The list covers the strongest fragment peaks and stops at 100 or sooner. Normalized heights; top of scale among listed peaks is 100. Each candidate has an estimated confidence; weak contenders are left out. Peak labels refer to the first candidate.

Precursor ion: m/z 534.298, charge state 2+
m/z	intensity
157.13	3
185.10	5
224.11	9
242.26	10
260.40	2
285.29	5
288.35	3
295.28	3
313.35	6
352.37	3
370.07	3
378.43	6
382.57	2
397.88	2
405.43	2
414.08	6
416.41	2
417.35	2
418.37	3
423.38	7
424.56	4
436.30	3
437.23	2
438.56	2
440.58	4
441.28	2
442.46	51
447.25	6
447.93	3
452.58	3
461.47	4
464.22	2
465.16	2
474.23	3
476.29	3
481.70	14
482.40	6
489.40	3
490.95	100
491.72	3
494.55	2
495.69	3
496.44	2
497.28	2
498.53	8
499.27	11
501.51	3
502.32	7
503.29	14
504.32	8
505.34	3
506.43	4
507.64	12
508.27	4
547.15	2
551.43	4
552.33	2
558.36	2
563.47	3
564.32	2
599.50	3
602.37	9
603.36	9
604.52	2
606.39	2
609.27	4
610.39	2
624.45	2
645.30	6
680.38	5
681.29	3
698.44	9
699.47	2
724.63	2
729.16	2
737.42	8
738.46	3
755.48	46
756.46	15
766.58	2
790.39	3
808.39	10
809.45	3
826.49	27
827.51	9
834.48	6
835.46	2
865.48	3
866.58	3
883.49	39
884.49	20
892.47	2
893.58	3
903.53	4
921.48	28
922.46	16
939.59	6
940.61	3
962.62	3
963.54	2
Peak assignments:
- 423.38: y3
- 551.43: y4
- 698.44: y5
- 755.48: y6
- 826.49: y7
- 883.49: y8
- 442.46: y8^2
- 490.95: y9^2
- 185.10: b2
- 645.30: b7
- 808.39: b8
- 921.48: b9
- 224.11: b3-H2O
- 499.27: b6-H2O
- 790.39: b8-H2O
- 903.53: b9-H2O
- 157.13: a2
- 242.26: b3 or y2-H2O
- 699.47: y5 13C
- 756.46: y6 13C
- 827.51: y7 13C
- 884.49: y8 13C
- 922.46: b9 13C
Peptide call: SPGAGFKYLK - 0.99
PTMs: none
Calculated mass: 1066.5811 Da
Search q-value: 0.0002
Source protein: Interference hedgehog (ihog, Q9VM64)
Observed mass: 1066.581 Da
Order not shown by the fragments: none

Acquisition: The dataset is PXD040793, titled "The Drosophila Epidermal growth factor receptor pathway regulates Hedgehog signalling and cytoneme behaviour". Biological source: Drosophila melanogaster. The sample: material: whole larvae; genotype: act-Gal4, Gal80ts > UAS-Ihog-RFP; treatment: RFP-Trap pull-down of Ihog-RFP; time: 18 h transgene expression; extract: RFP-Trap immunoprecipitate. Proteins were subjected to digestion with trypsin. Tandem mass spectra were obtained on LTQ Orbitrap Velos by means of CID fragmentation. Fragment m/z values are accurate only to about 0.5.